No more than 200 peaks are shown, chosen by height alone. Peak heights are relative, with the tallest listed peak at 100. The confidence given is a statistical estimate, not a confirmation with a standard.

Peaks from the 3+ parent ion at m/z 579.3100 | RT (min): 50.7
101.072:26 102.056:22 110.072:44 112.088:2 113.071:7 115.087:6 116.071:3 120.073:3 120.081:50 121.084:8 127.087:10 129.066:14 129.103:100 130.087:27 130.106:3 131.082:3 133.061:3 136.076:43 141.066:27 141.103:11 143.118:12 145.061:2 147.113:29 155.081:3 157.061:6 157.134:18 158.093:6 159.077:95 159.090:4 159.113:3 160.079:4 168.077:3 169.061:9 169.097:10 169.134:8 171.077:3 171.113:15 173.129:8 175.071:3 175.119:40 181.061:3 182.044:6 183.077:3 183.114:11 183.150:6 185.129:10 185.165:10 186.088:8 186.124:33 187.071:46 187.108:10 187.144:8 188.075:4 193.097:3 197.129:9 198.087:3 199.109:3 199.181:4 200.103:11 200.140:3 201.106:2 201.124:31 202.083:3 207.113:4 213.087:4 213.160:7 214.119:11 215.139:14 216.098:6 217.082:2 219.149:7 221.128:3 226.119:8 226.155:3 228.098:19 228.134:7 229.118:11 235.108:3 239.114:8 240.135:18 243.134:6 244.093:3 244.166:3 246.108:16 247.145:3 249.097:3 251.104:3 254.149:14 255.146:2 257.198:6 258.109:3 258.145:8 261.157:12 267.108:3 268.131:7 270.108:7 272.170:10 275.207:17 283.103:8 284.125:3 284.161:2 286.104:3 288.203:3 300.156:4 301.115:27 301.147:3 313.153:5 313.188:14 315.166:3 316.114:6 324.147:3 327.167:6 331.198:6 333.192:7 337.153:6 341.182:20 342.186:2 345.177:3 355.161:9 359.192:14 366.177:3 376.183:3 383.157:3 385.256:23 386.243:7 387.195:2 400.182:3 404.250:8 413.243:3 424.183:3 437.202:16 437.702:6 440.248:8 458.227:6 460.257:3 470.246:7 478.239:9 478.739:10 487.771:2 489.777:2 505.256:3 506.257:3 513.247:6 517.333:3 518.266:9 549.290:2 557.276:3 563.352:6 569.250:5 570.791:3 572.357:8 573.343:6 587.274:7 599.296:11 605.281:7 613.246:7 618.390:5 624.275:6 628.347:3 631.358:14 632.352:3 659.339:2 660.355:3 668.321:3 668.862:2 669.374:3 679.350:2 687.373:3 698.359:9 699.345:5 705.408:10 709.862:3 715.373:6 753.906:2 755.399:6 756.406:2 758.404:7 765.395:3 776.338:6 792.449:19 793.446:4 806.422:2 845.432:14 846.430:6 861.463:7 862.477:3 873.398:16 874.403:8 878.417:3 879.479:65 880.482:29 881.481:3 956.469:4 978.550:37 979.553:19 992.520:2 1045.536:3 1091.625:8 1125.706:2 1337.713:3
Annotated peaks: 147.113 y1+, 275.207 y2+, 404.250 y3+, 517.333 y4+, 618.390 y5+, 705.408 y6+, 792.449 y7+, 879.479 y8+, 440.248 y8++, 978.550 y9+, 489.777 y9++, 1091.625 y10+, 668.862 y13++, 187.071 b2+, 301.115 b3+, 400.182 b4+, 129.103 y1-H2O+, 130.087 y1-NH3+, 257.198 y2-H2O+, 386.243 y3-H2O+, 861.463 y8-H2O+, 660.355 y13-NH3++, 169.061 b2-H2O+, 283.103 b3-H2O+, 383.157 b4-NH3+, 159.077 a2+, 228.098 internal SGT-H2O, 246.108 internal SGT, 345.177 internal VSGT, 359.192 internal SGTL, 102.056 imm E, 130.106 y1-H2O+ M+1, 160.079 a2+ M+1, 188.075 b2+ M+1, 793.446 y7+ M+1, 880.482 y8+ M+1, 881.481 y8+ M+2, 979.553 y9+ M+1
Top hit: DANVSGTLVSSSTLEKK
Conf.: 0.99
PTMs: none
Calculated mass: 1734.9000 Da
Explained intensity: 36%
Species: Homo sapiens
Precursor neutral mass: 1734.908 Da
Residues the ladder does not order: D1-A2, S5-T7

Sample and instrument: Source species: Homo sapiens. Peptides were generated by digestion with trypsin. Fragmentation | HCD.